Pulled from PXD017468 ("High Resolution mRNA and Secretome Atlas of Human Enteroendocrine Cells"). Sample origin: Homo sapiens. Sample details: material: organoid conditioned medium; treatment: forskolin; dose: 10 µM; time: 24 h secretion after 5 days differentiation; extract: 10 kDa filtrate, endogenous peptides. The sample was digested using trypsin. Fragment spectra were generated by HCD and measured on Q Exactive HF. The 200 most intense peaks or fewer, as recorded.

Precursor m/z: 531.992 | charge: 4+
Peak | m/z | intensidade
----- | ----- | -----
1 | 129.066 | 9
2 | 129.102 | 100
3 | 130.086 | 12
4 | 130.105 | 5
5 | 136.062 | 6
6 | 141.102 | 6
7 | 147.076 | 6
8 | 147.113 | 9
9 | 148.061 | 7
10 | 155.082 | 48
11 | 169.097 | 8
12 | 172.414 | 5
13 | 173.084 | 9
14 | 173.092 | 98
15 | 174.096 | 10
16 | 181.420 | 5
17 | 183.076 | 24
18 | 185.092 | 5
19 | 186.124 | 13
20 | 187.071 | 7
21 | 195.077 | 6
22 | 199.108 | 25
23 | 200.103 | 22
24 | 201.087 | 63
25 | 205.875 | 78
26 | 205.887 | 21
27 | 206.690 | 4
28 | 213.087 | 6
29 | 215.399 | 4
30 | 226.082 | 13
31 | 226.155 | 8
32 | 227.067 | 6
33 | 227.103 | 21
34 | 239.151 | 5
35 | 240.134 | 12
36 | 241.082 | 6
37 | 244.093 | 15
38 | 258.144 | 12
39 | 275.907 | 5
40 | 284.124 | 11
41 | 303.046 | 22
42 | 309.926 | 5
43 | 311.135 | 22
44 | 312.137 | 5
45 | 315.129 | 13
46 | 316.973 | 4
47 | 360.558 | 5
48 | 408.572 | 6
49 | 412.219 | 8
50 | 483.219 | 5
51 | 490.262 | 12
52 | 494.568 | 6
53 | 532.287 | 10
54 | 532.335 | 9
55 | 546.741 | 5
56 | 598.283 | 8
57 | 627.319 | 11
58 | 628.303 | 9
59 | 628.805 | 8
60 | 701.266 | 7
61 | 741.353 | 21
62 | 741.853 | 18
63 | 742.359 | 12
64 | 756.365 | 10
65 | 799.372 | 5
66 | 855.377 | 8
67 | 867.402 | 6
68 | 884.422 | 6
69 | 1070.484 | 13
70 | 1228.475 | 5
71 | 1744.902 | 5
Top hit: AEEAQDPEGKGEQEHSQQK
Estimated probability: 99%
Could also be: none close
Modified residues: none
Calculated mass: 2123.9356 Da
Cleavages seen: 9 of 18
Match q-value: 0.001
Protein match: Chromogranin-A (CHGA, P10645)
Protein positions: 285-303
Taxon: Homo sapiens
Cleavage: one end was not made by the enzyme
Marked peaks: y1-H2O (129.102), y1-NH3 (130.086), y1-H2O isotope (130.105), y1 (147.113), a2 (173.092), a2 isotope (174.096), b2-H2O (183.076), b2 (201.087), y2-NH3 (258.144), int. PEG (284.124), int. AQD (315.129), int. PEGK (412.219), y4 (490.262), y13+++ (494.568), int. PEGKGE (598.283), y5 (627.319), y11++ (628.303), y11++ isotope (628.805), y13++ (741.353), y13++ isotope (741.853), y13++ 2nd isotope (742.359), y6 (756.365), y7-NH3 (867.402), y7 (884.422), y9 (1070.484)